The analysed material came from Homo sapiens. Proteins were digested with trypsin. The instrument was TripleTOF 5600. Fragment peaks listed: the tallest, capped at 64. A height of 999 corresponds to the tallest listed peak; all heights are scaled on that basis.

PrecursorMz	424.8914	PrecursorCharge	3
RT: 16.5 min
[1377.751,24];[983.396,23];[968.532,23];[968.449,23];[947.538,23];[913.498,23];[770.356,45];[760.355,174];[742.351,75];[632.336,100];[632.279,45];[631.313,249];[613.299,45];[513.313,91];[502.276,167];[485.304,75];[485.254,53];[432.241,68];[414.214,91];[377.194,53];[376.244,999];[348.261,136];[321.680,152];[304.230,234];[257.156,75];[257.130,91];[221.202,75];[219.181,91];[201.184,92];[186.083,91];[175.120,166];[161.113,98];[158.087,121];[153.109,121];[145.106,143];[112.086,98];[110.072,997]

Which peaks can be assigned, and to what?
175.120,y1 +R
502.276,y5
631.313,y6 +E
760.355,y7 +E
376.244,b1 +[iTRAQ8plex]-A
513.313,b2 +H
257.156,b2²⁺
321.680,b3²⁺ +E
414.214,y4-NH3
485.254,y5-NH3
613.299,y6-H2O
742.351,y7-H2O
377.194,b4-H2O²⁺
348.261,a1
110.072,Imm-H
112.086,Imm-R-NH3

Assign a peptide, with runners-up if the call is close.
[iTRAQ8plex]-AHEEANAAR
Certainty: 99%
Competing matches: none

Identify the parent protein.
U4/U6 small nuclear ribonucleoprotein Prp3 (PRPF3, O43395), residues 510 to 518.

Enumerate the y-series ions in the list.
y1, y5, y6 and y7.

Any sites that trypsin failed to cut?
Count: 0.

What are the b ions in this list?
b1, b2 and b3.